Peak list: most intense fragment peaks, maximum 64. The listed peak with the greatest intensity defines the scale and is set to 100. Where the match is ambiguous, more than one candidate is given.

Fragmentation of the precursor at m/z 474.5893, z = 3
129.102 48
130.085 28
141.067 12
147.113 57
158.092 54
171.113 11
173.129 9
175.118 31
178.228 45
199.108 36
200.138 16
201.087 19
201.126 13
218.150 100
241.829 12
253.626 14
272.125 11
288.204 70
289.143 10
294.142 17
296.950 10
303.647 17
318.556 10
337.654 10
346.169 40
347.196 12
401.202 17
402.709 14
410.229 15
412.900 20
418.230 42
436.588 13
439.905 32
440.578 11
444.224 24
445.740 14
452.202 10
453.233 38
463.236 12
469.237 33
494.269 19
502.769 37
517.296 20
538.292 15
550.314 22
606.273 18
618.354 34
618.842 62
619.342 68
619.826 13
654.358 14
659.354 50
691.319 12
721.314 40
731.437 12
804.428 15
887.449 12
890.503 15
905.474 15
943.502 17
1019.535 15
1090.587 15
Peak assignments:
mz,ion
147.11,y1
218.15,y2
347.20,y3
418.23,y4
517.30,y5
618.35,y6
731.44,y7
943.50,y9
550.31,y10²⁺
618.84,y11²⁺
654.36,y12²⁺
691.32,b6
346.17,b6²⁺
402.71,b7²⁺
905.47,b8
453.23,b8²⁺
502.77,b9²⁺
538.29,b10²⁺
129.10,y1-H2O
130.09,y1-NH3
200.14,y2-H2O
201.13,y2-NH3
401.20,y4-NH3
337.65,b6-NH3²⁺
887.45,b8-H2O
444.22,b8-H2O²⁺
158.09,a2
171.11,VA internal
201.09,AE internal
272.13,AEA internal
619.34,y11²⁺ iso1
Top candidate: NAHRPDITVAEAK [confident, 99%]
Mass error: +2.7 ppm | Share of listed intensity explained: 58% | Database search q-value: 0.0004

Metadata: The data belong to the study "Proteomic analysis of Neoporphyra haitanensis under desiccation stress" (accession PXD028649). The sample analysed here came from Pyropia haitanensis. Recorded for this sample: material: thalli; treatment: hydrated (control). Proteins were digested with trypsin. Tandem mass spectra were obtained on Orbitrap Fusion Lumos by means of HCD fragmentation.